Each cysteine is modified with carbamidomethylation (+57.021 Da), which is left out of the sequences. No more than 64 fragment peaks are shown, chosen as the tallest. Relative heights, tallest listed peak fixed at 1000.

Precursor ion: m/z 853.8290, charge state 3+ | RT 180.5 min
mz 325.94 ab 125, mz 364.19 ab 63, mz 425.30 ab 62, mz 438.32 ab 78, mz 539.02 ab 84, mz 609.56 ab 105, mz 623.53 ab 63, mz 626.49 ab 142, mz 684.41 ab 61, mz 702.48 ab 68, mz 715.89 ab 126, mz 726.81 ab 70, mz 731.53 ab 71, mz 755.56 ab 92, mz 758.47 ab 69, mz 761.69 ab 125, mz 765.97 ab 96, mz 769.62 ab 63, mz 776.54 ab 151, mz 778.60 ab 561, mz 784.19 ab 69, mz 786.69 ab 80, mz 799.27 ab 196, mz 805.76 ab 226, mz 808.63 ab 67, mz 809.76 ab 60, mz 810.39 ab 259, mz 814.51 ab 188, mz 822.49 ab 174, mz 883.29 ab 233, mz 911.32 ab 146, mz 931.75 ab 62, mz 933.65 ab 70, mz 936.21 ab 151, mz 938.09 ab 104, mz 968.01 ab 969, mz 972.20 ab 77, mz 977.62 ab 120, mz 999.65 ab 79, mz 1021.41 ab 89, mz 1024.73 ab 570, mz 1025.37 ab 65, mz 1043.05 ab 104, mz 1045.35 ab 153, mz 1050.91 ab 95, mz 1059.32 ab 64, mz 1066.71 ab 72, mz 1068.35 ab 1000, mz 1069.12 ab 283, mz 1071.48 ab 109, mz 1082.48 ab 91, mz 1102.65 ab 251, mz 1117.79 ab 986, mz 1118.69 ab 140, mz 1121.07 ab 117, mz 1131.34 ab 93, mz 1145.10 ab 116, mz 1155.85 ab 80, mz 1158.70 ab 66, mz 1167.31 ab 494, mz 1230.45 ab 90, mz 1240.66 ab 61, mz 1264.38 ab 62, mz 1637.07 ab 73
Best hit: LLVVSNPVDILTYVAWKISGFPK [90%]
Chemical formula: C124H195N27O31; Intensity explained: 49%; Bonds covered: 8 of 22; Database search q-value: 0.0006; Order not shown by the fragments: P7-V8, D9-I10, L11-W16, K17-K23
Peaks accounted for: 776.54 (y_7) | 755.56 (y_13²⁺) | 968.01 (y_17²⁺) | 1024.73 (y_18²⁺) | 1068.35 (y_19²⁺) | 1117.79 (y_20²⁺) | 1167.31 (y_21²⁺) | 778.60 (y_21³⁺) | 425.30 (b_4) | 626.49 (b_6) | 822.49 (b_8) | 758.47 (y_7-H2O) | 1059.32 (y_19-H2O²⁺)

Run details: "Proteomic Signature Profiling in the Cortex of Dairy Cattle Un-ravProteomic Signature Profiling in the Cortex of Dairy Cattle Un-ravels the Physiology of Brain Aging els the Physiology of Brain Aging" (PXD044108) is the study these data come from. Species sampled: Bos taurus. The sample: material: brain cortex; health: healthy; treatment: adult (7-12 years). The enzyme used for digestion was trypsin. Note that the data were acquired on LTQ Orbitrap with CID fragmentation. Fragment tolerance: 0.5 m/z.